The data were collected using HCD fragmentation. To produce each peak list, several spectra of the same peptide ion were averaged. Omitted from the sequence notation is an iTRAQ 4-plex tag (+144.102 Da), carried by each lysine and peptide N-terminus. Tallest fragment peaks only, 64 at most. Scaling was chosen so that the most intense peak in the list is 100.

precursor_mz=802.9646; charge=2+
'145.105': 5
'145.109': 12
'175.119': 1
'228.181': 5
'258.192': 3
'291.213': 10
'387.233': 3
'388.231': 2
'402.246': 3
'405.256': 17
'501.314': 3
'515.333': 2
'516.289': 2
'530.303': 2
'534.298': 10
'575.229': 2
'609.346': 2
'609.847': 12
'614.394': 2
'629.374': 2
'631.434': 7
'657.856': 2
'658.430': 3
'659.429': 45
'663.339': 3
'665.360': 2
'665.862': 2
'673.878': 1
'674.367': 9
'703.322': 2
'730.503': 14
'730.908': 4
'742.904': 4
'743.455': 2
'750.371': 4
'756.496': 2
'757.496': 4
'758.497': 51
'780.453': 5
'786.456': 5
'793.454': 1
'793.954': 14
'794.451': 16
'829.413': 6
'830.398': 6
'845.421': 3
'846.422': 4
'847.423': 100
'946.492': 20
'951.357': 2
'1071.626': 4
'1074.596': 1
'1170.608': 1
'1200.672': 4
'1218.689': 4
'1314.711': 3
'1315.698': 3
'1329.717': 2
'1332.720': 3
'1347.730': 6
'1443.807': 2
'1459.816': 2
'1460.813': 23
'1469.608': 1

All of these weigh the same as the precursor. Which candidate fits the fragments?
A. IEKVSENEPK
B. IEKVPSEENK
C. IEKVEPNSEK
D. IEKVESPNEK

Option: B; peptide: IEKVPSEENK. Matched b and y ions per candidate: 14 for A, 19 for B, 13 for C and 15 for D.

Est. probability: 0.99
Annotated peaks:
145.109: intact tag
258.192: b(1)
291.213: y(1)
387.233: b(2)
388.231: y(2)-NH3
402.246: internal EK
405.256: y(2)
501.314: internal EKV
516.289: y(3)-H2O
534.298: y(3)
609.847: y(8)++
631.434: a(3)
657.856: b(9)++
659.429: b(3)
663.339: y(4)
665.360: y(9)-H2O++
665.862: y(9)-H2O++ isotope
674.367: y(9)++
730.503: a(4)
750.371: y(5)
758.497: b(4)
793.954: prec-H2O++
794.451: prec-NH3++
829.413: y(6)-H2O
830.398: y(6)-NH3
847.423: y(6)
946.492: y(7)
1071.626: b(7)
1200.672: b(8)
1218.689: y(8)
1314.711: b(9)
1315.698: b(9) isotope
1329.717: y(9)-H2O
1347.730: y(9)